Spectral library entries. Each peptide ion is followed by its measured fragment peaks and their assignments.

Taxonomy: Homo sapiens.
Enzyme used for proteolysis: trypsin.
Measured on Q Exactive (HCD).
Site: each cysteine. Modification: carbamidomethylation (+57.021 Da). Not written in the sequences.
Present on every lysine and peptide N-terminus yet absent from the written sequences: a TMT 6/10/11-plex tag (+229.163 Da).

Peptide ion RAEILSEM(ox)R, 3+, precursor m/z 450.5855
120.081 <7>
158.092 <14> (y(1)-NH3)
171.076 <2>
173.149 <2>
175.119 <28> (y(1))
186.153 <2>
188.159 <5>
193.639 <8> (b(1) 2+)
215.160 <7>
217.082 <5>
230.170 <38> (tag ion)
241.129 <9>
248.181 <100>
253.093 <7>
258.156 <55> (y(2)-CH4SO)
264.155 <6>
279.681 <26>
289.207 <4>
293.679 <47> (b(3) 2+)
303.222 <5>
322.154 <5> (y(2))
331.218 <6>
336.224 <18>
344.249 <2>
349.728 <5>
350.219 <7> (b(4) 2+)
359.213 <9>
362.025 <4>
369.245 <4>
376.275 <16>
385.909 <11>
387.198 <4> (y(3)-CH4SO)
392.765 <15>
400.573 <7>
406.762 <18> (b(5) 2+)
412.287 <4>
429.252 <86> (parent-CH4SO 3+)
436.280 <11>
440.282 <11> (b(2)-NH3)
441.274 <15> (b(6)-H2O 2+)
446.245 <10>
471.800 <7>
474.230 <40> (y(8)-NH3 2+)
486.778 <14>
500.804 <21>
505.795 <6> (b(7)-H2O 2+)
514.301 <2>
514.800 <23> (b(7) 2+)
532.828 <6>
541.329 <5>
556.320 <2>
564.814 <6>
565.323 <8>
566.316 <7>
569.325 <46> (b(3)-NH3)
586.350 <6> (b(3))
587.315 <25> (y(5)-CH4SO)
626.820 <2>
654.415 <2>
682.409 <18> (b(4)-NH3)
699.435 <6> (b(4))
700.397 <11> (y(6)-CH4SO)
899.550 <2> (b(6))
900.478 <5> (y(8)-CH4SO)
P(correct): 99%

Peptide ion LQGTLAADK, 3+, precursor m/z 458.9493
120.081 <15>
136.076 <7>
141.066 <5>
149.045 <4>
167.055 <10>
175.119 <5>
176.160 <5>
188.159 <5>
225.043 <18>
230.170 <67> (tag ion)
239.095 <14>
248.180 <21>
283.678 <4>
292.191 <9>
297.676 <7>
299.062 <15>
299.857 <18>
306.189 <6>
315.259 <9> (a(1))
322.701 <9>
324.209 <4>
327.536 <5>
329.238 <5>
336.867 <8>
338.207 <7>
342.870 <4>
343.254 <27> (b(1))
348.733 <6>
360.280 <5>
365.229 <13>
376.275 <100> (y(1))
377.222 <9>
379.244 <5>
380.752 <14>
394.749 <18>
400.275 <8>
449.281 <17>
463.278 <19>
463.308 <8>
471.313 <18> (b(2))
471.348 <4>
473.328 <13>
475.341 <7>
491.302 <42> (y(2))
491.790 <7>
499.343 <9>
504.797 <4>
511.344 <4>
513.804 <6>
528.334 <16> (b(3))
548.323 <12>
562.340 <39> (y(3))
582.383 <5>
585.355 <10>
600.393 <8>
601.388 <18> (a(4))
611.371 <34> (b(4)-H2O)
616.315 <5>
629.382 <47> (b(4))
633.375 <19> (y(4))
695.393 <10>
714.471 <6> (a(5))
742.466 <14> (b(5))
813.501 <7> (b(6))
P(correct): 99%

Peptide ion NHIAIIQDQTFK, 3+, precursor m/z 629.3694
120.081 <6> (imm F)
136.075 <9>
173.149 <2>
175.118 <15>
181.061 <2>
185.128 <3> (internal IA)
186.152 <3>
198.076 <7>
199.181 <3>
212.103 <2>
226.082 <3>
227.142 <7>
230.170 <58> (tag ion)
241.139 <12> (b(2) 2+)
244.092 <11> (internal QD)
248.180 <60>
283.684 <3>
288.203 <6>
297.145 <3>
297.681 <36> (b(3) 2+)
329.237 <3>
332.699 <2>
333.200 <94> (b(4) 2+)
343.252 <2>
344.213 <14> (b(1))
365.238 <6>
375.744 <12>
376.275 <51> (y(1))
389.742 <17> (b(5) 2+)
393.233 <4>
453.276 <16> (a(2))
473.330 <4>
481.272 <100> (b(2))
494.281 <11>
523.344 <39> (y(2))
566.361 <4> (a(3))
572.324 <14>
582.326 <3>
591.850 <2>
594.355 <30> (b(3))
610.840 <2>
624.392 <32> (y(3))
646.355 <2>
661.449 <3>
665.393 <50> (b(4))
684.403 <6>
685.407 <17>
697.369 <2>
735.424 <12> (y(4)-NH3)
741.415 <3>
752.450 <14> (y(4))
778.478 <27> (b(5))
867.476 <12> (y(5))
891.559 <4> (b(6))
956.441 <2>
978.512 <7> (y(6)-NH3)
995.535 <4> (y(6))
1020.614 <2>
1102.608 <3>
1200.996 <2>
1400.446 <2>
1494.329 <2>
1534.591 <2>
1635.664 <3>
P(correct): 99%

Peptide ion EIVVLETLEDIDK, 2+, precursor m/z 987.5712
173.150 <4>
175.156 <3>
176.159 <5>
185.165 <3> (internal IV-CO)
186.153 <2>
187.144 <2> (internal TL-CO)
188.160 <6>
213.160 <4> (internal IV)
215.139 <2> (internal TL)
229.167 <2>
230.170 <89> (tag ion)
243.134 <3> (internal LE)
248.181 <3>
312.228 <2> (internal IVV)
313.244 <2>
326.171 <3> (internal LET-H2O)
330.270 <2>
331.218 <29> (a(1))
331.254 <2>
344.181 <3> (internal LET)
358.161 <3> (internal LED)
358.209 <2>
359.213 <100> (b(1))
359.249 <3> (y(1)-NH3)
376.276 <95> (y(1))
444.302 <27> (a(2))
471.318 <3>
472.297 <85> (b(2))
474.277 <2> (y(2)-NH3)
491.303 <22> (y(2))
543.371 <16> (a(3))
570.374 <2>
571.365 <100> (b(3))
604.387 <37> (y(3))
642.439 <7> (a(4))
670.434 <73> (b(4))
719.414 <16> (y(4))
755.519 <3> (a(5))
783.518 <30> (b(5))
830.445 <3> (y(5)-H2O)
848.456 <11> (y(5))
884.566 <2> (a(6))
912.561 <23> (b(6))
961.541 <9> (y(6))
969.583 <3>
995.600 <8> (b(7)-H2O)
1013.609 <10> (b(7))
1062.589 <15> (y(7))
1108.679 <3> (b(8)-H2O)
1173.617 <4> (y(8)-H2O)
1191.630 <12> (y(8))
1255.730 <3> (b(9))
1286.700 <2> (y(9)-H2O)
1304.714 <14> (y(9))
1370.764 <8> (b(10))
1403.781 <11> (y(10))
1502.847 <6> (y(11))
1503.853 <7> (y(11) iso1)
1598.894 <2>
1599.871 <3>
1615.944 <3> (y(12))
1616.927 <3>
1817.008 <5>
1818.015 <8>
P(correct): 99%

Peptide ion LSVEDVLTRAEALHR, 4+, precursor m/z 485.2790
157.108 <3> (y(1)-H2O)
158.092 <4> (y(1)-NH3)
175.119 <46> (y(1))
181.061 <3>
185.165 <4>
187.108 <15> (internal SV)
199.071 <4>
215.103 <5> (internal DV)
215.155 <9>
227.066 <7> (internal ED-H2O)
230.170 <23> (tag ion)
241.129 <3>
245.076 <5> (internal ED)
248.180 <4>
252.145 <5>
295.152 <7> (y(2)-NH3)
312.179 <10> (y(2))
315.259 <15> (a(1))
343.254 <38> (b(1))
376.274 <3>
400.276 <3>
402.291 <12> (a(2))
412.276 <22> (b(2)-H2O)
425.263 <5> (y(3))
426.743 <4> (y(7) 2+)
429.282 <4>
430.286 <100> (b(2))
455.252 <3>
468.754 <4> (y(8)-NH3 2+)
477.267 <32> (y(8) 2+)
483.349 <4>
496.299 <15> (y(4))
501.360 <21> (a(3))
511.344 <10> (b(3)-H2O)
511.796 <3>
524.804 <4> (y(9)-H2O 2+)
525.297 <6> (y(9)-NH3 2+)
529.355 <47> (b(3))
533.809 <64> (y(9) 2+)
571.320 <4>
583.344 <32> (y(10) 2+)
625.341 <7> (y(5))
630.404 <4> (a(4))
632.347 <3> (y(11)-NH3 2+)
640.857 <26> (y(11) 2+)
658.397 <16> (b(4))
696.377 <23> (y(6))
696.870 <3> (y(12)-NH3 2+)
705.378 <10> (y(12) 2+)
721.905 <4> (b(11) 2+)
727.446 <5>
755.439 <5>
773.424 <49> (b(5))
779.412 <3>
835.453 <5> (y(7)-NH3)
854.509 <3>
864.506 <3>
892.500 <8>
936.502 <8> (y(8)-NH3)
941.542 <4>
969.532 <4>
1049.578 <3> (y(9)-NH3)
1078.600 <3>
1106.600 <4>
P(correct): 99%

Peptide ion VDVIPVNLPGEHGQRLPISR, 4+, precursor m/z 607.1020
136.076 <3>
155.082 <3> (internal PG)
158.092 <3> (y(1)-NH3)
169.133 <23> (internal PV-CO)
175.119 <19> (y(1))
183.113 <3>
183.149 <4> (internal IP-CO)
197.129 <14> (internal PV)
200.140 <9>
211.144 <3> (internal IP)
214.118 <3> (internal VN)
230.170 <14> (tag ion)
248.181 <4>
262.151 <3> (y(2))
284.124 <5> (internal PGE)
301.244 <3> (a(1))
311.171 <32> (internal PVN)
329.239 <7> (b(1))
376.275 <4>
393.189 <3>
421.182 <3> (internal PGEH)
424.256 <3> (internal IPVN)
438.225 <3>
443.262 <4>
444.266 <88> (b(2))
449.580 <8> (y(12) 3+)
455.259 <3> (y(4)-NH3)
463.781 <4> (y(8) 2+)
464.277 <3>
472.288 <12> (y(4))
515.339 <13> (a(3))
523.796 <7> (y(9)-NH3 2+)
532.310 <22> (y(9) 2+)
542.328 <3>
543.301 <3>
543.334 <100> (b(3))
574.878 <3>
575.380 <4>
585.371 <6> (y(5))
596.830 <3> (y(10) 2+)
625.342 <10> (y(11) 2+)
628.423 <10> (a(4))
643.852 <3>
655.415 <4>
656.418 <95> (b(4))
656.844 <3>
664.864 <5> (y(12)-H2O 2+)
665.357 <20> (y(12)-NH3 2+)
673.868 <76> (y(12) 2+)
730.409 <7> (y(13) 2+)
778.920 <8>
787.431 <24> (y(14) 2+)
836.966 <6> (y(15) 2+)
837.467 <7> (y(15) 2+ iso1)
852.545 <7> (b(6))
866.520 <3>
876.978 <3> (y(16)-NH3 2+)
885.489 <11> (y(16) 2+)
909.526 <11> (y(8)-NH3)
966.582 <9> (b(7))
1046.587 <4> (y(9)-NH3)
1189.636 <3>
1190.631 <4>
1329.705 <4> (y(12)-NH3)
P(correct): 99%